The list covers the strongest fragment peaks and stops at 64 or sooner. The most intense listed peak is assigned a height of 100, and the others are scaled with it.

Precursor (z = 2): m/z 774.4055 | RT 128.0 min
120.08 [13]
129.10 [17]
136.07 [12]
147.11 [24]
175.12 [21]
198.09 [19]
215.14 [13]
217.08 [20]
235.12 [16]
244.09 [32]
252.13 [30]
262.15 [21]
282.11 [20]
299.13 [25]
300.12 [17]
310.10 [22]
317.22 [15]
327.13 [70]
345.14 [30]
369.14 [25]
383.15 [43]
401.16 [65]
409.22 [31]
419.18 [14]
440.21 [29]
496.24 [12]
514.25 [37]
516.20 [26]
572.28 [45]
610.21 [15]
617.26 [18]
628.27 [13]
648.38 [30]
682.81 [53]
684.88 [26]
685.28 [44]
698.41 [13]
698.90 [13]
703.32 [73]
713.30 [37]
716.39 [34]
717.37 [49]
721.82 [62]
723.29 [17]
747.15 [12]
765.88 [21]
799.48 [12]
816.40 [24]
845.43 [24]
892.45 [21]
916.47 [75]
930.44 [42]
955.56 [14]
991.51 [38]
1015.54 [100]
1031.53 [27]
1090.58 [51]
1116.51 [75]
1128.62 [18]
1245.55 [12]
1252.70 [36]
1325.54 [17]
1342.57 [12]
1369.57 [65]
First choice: DQTIVVEDPIHGPK
Conf.: very likely, 95%
Alternative assignments: none
Mods: none
Molecular formula: C68H110N18O23
Residues whose order the peaks leave open: D1-Q2, E7-D8, P9-P13
Fragment matches:
| m/z | ion |
|---|---|
| 129.10 | y(1)-H2O+ |
| 147.11 | y(1)+ |
| 244.09 | b(2)+ |
| 327.13 | b(3)-H2O+ |
| 345.14 | b(3)+ |
| 440.21 | b(4)-H2O+ |
| 648.38 | y(6)+ |
| 892.45 | y(8)+ |
| 991.51 | y(9)+ |
| 1090.58 | y(10)+ |
Likely interfering peptide: DTTTIVAEGNEVAVK (2+, m/z 773.90): b(2)+ 217.08, y(3)+ 317.22, b(4)+ 419.18, y(7)+ 716.39, y(8)+ 845.43, y(9)+ 916.47, y(10)+ 1015.54, y(11)+ 1128.62

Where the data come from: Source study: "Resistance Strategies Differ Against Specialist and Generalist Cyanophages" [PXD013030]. Experimental condition: organism: Synechococcus; treatment: cyanophage infection. Protease used: trypsin. MS instrument: Q Exactive | fragmentation: HCD.